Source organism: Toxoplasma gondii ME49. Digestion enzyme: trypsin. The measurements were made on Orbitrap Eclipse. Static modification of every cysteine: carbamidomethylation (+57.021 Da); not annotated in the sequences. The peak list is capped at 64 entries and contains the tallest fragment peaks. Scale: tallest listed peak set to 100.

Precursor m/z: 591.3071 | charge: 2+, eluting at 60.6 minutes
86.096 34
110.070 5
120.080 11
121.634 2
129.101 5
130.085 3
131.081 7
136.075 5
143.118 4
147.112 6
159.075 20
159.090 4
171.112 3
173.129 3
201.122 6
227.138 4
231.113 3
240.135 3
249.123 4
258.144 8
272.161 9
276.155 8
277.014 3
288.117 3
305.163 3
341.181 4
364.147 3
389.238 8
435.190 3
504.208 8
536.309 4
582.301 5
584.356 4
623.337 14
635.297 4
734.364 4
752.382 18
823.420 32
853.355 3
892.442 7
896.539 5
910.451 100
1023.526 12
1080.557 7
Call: TGLSAESFIEK - 0.99
Elemental formula: C52H84N12O19
Mass error: +1.8 ppm
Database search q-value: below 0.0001
Protein: ATP-dependent metallopeptidase HflB subfamily protein (TGME49_202630, S8F993)
Position in protein: 538-548
Protein's organism: Toxoplasma gondii
Neutral mass: 1180.600 Da
Residues whose order the peaks leave open: none
Marked peaks:
m/z 86.096: immonium L/I
m/z 120.080: immonium F
m/z 129.101: y1-H2O
m/z 130.085: y1-NH3
m/z 131.081: a2
m/z 143.118: GL-CO internal
m/z 147.112: y1
m/z 159.075: b2
m/z 171.112: GL internal
m/z 173.129: LS-CO internal
m/z 201.122: LS internal
m/z 258.144: y2-H2O
m/z 272.161: b3
m/z 276.155: y2
m/z 288.117: SAE internal
m/z 341.181: b4-H2O
m/z 364.147: ESF internal
m/z 389.238: y3
m/z 435.190: AESF internal
m/z 536.309: y4
m/z 582.301: prec-H2O(2+)
m/z 623.337: y5
m/z 734.364: y6-H2O
m/z 752.382: y6
m/z 823.420: y7
m/z 892.442: y8-H2O
m/z 910.451: y8
m/z 1023.526: y9
m/z 1080.557: y10